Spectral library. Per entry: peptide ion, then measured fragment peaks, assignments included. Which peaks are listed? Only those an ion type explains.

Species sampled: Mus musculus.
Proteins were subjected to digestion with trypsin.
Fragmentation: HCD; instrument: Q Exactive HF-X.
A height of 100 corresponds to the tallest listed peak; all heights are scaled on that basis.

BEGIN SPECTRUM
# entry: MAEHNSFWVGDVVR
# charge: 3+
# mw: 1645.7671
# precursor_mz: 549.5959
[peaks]
[120.081, 75] (imm(F))|[159.092, 74] (imm(W))|[175.120, 38] (y(1))|[203.085, 15] (b(2))
[373.256, 28] (y(3))|[488.283, 10] (y(4))|[545.304, 100] (y(5))|[644.373, 40] (y(6))
[670.257, 10] (b(6))|[799.317, 9] (b(7)-H2O)|[830.454, 13] (y(7))|[975.410, 4] (a(8))
[1003.410, 8] (b(8))
END SPECTRUM
Estimated confidence: near certain

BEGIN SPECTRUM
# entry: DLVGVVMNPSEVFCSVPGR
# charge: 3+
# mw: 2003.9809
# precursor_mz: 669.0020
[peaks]
[175.120, 31] (y(1))|[201.124, 100] (a(2))|[229.119, 80] (b(2))|[246.091, 13] (int. MN)
[256.166, 18] (int. VGV)|[312.167, 14] (y(3)-NH3)|[328.187, 13] (b(3))|[329.193, 51] (y(3))
[385.210, 24] (b(4))|[413.205, 10] (int. PSEV)|[428.258, 10] (y(4))|[484.278, 22] (b(5))
[515.297, 30] (y(5))|[618.303, 55] (y(6))|[714.393, 10] (b(7))|[765.370, 62] (y(7))
[864.436, 21] (y(8))|[993.487, 15] (y(9))|[1159.568, 8] (y(11)-H2O)|[1160.571, 8] (y(11)-H2O iso1)
[1177.566, 29] (y(11))
END SPECTRUM
Estimated confidence: near certain

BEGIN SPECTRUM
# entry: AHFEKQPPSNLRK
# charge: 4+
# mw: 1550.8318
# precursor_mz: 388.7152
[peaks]
[110.072, 46] (imm(H))|[120.081, 40] (imm(F))|[129.102, 100] (y(1)-H2O)|[147.113, 53] (y(1))
[209.104, 46] (b(2))|[357.718, 27] (y(6)++)|[406.243, 49] (y(7)++)|[485.210, 16] (b(4))
[533.271, 10] (int. FEKQ)|[613.305, 6] (b(5))|[617.375, 17] (y(5))|[714.426, 38] (y(6))
[811.470, 4] (y(7))
END SPECTRUM
Estimated confidence: near certain

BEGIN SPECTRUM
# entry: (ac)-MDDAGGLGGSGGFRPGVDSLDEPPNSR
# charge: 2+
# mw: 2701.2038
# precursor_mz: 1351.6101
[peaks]
[262.152, 2] (y(2))|[359.165, 1] (y(3)-NH3)|[404.112, 1] (b(3))|[473.247, 2] (y(4))
[475.149, 1] (b(4))|[553.273, 10] (y(5)-NH3)|[570.299, 100] (y(5))|[589.192, 4] (b(6))
[681.326, 5] (y(6)-H2O)|[699.341, 78] (y(6))|[702.277, 2] (b(7))|[796.357, 1] (y(7)-H2O)
[814.374, 3] (y(7))|[900.433, 2] (y(17)++)|[927.449, 2] (y(8))|[972.457, 2] (y(19)++)
[996.475, 1] (y(9)-H2O)|[1014.485, 45] (y(9))|[1086.021, 2] (y(22)++)|[1129.512, 3] (y(10))
[1150.063, 46] (y(24)++)|[1199.059, 3] (y(25)-NH3++)|[1207.576, 23] (y(25)++)|[1343.104, 21] (precursor-NH3++)
[1573.709, 2] (b(17))|[1688.735, 32] (b(18))|[1888.829, 2] (b(20))|[1983.924, 2] (y(20)-NH3)
[1985.839, 2] (b(21)-H2O)|[2003.861, 48] (b(21))|[2114.929, 2] (b(22)-H2O)|[2132.902, 32] (b(22))
END SPECTRUM
Estimated confidence: near certain

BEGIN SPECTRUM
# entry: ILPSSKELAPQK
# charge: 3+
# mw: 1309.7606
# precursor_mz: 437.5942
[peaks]
[129.102, 100] (y(1)-H2O)|[147.113, 28] (y(1))|[199.181, 79] (a(2))|[227.175, 19] (b(2))
[362.205, 6] (y(10)+++)|[372.225, 20] (y(3))|[443.262, 6] (y(4))|[494.279, 7] (y(9)++)
[542.804, 20] (y(10)++)|[813.485, 1] (y(7))|[900.512, 3] (y(8))|[987.550, 6] (y(9))
END SPECTRUM
Estimated confidence: near certain